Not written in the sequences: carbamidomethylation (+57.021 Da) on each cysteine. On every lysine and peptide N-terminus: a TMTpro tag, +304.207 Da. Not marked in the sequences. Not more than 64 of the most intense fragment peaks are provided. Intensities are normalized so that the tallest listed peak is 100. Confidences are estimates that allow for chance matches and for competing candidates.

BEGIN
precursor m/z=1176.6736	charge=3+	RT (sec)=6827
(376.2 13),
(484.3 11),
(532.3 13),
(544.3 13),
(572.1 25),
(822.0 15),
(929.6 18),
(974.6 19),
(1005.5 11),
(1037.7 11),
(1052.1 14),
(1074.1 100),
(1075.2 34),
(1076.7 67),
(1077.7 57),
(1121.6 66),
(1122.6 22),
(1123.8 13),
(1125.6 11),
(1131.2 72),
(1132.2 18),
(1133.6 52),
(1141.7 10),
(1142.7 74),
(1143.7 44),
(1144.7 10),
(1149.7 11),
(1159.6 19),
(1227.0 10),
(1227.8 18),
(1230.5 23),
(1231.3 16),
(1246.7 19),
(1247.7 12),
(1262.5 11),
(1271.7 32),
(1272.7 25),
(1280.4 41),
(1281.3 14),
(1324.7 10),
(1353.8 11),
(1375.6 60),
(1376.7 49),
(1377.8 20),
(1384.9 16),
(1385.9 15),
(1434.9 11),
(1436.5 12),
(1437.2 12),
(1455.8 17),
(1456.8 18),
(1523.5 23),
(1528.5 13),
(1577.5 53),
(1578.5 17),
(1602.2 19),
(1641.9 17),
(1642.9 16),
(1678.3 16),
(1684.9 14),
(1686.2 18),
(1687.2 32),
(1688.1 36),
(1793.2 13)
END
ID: APALGGSFAGLEPMGLLWALEPEKPLVR (prob. 0.99)
Precursor error: +3.4 ppm
Residues whose order the peaks leave open: G5-F8, P13-L17, P22-K24, P25-R28
Peak labels:
484.3	y4
1142.7	y7
1271.7	y8
1384.9	y9
1455.8	y10
1641.9	y11
1141.7	y17 2+
1227.0	y19 2+
1262.5	y20 2+
1436.5	y24 2+
1528.5	y26 2+
376.2	b1
544.3	b3
1005.5	b8
1076.7	b9
1133.6	b10
1246.7	b11
1375.6	b12
1125.6	y7-NH3
822.0	b15-H2O 2+ or y11 2+
1077.7	b9 isotope
1143.7	y7 isotope
1247.7	b11 isotope
1272.7	y8 isotope
1376.7	b12 isotope
1385.9	y9 isotope
1456.8	y10 isotope
1642.9	y11 isotope

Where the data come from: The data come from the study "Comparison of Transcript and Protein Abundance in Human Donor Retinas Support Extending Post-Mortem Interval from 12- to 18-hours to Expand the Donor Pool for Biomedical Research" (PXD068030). The analysed material came from Homo sapiens. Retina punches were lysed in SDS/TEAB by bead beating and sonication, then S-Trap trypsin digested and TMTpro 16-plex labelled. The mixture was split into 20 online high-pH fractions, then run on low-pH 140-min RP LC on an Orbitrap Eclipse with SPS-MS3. Enzyme: trypsin. Fragment spectra were generated by CID and measured on Orbitrap Eclipse. Fragment tolerance: 0.5 m/z.